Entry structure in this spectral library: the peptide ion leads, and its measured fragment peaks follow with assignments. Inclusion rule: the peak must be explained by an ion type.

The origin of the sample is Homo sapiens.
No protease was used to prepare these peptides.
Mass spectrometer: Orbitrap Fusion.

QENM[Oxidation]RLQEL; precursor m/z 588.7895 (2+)
-----
101.071: 23 [a1];
102.055: 8 [Imm-E];
132.102: 28 [y1];
230.114: 24 [a2];
240.098: 13 [b2-H2O];
241.082: 36 [b2-NH3];
242.150: 8 [int. LQ];
243.134: 49 [y2-H2O];
258.109: 8 [b2];
329.635: 25 [b5-NH3++];
355.125: 20 [b3-NH3];
371.191: 12 [y3-H2O];
372.178: 14 [y3-NH3];
386.176: 11 [b6-NH3++];
449.716: 10 [b7-H2O++];
523.242: 13 [b8++];
579.784: 61 [prec-H2O++];
658.262: 53 [b5-NH3];
658.389: 12 [y5];
724.380: 14 [b6-CH4SO];
741.431: 9 [y6-CH4SO];
771.349: 38 [b6-NH3];
788.374: 11 [b6];
805.423: 12 [y6];
855.467: 100 [y7-CH4SO];
899.405: 40 [b7-NH3];
919.464: 25 [y7];
984.512: 25 [y8-CH4SO]
-----
Confidence: 99%